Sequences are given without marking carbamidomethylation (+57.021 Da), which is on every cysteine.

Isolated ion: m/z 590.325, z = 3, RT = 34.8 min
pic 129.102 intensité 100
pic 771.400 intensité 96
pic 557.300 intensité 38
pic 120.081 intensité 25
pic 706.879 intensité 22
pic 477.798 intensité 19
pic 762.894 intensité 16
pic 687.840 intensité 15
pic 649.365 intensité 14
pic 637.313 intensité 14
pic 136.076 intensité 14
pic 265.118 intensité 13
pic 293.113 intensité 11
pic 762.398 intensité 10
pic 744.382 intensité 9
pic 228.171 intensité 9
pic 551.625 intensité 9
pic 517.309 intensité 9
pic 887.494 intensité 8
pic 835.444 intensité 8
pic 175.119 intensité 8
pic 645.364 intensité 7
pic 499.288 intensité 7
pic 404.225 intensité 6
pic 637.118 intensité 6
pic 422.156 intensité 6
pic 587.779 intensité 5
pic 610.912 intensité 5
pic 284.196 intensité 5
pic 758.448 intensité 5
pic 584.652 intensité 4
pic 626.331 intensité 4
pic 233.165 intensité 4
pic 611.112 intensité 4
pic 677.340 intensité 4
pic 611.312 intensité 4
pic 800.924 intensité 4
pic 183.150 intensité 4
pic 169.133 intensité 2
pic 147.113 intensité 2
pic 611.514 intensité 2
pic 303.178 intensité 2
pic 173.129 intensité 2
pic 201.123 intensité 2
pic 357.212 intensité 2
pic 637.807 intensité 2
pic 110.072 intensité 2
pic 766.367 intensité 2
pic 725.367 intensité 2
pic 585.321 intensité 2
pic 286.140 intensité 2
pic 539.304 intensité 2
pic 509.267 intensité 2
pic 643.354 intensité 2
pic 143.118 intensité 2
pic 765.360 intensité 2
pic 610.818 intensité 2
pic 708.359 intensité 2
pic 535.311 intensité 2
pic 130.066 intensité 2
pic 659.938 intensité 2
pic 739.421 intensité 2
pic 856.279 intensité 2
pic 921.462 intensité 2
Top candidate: VKEDDLDVVLSPQRR, 99%
Mods: none
Calculated monoisotopic mass: 1767.9479 Da
Explained intensity: 43%
Source protein: Eukaryotic translation initiation factor 4E transporter (EIF4ENIF1, Q9NRA8)
Residues: 105-119
Protein's organism: Homo sapiens
Order taken from the database: D5-L6, V8-R14
Ions assigned: y(1) (175.119) | b(2) (228.171) | b(3) (357.212) | y(8)(2+) (477.798) | y(9)(2+) (535.311) | y(4)-NH3 (539.304) | y(14)(3+) (557.300) | parent-NH3(3+) (584.652) | y(5)-NH3 (626.331) | y(11)(2+) (649.365) | y(12)(2+) (706.879) | y(6)-NH3 (739.421) | y(13)-H2O(2+) (762.398) | y(13)-NH3(2+) (762.894) | y(13)(2+) (771.400) | y(14)(2+) (835.444)

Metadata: The specimen is from Homo sapiens. Conditions of this sample: strain: HEK293T; medium: DMEM with 10% fetal calf serum and 2 mM glutamine; method: Q Exactive, HCD, label-free. Enzymatic digestion was performed using trypsin. Fragmentation technique: HCD.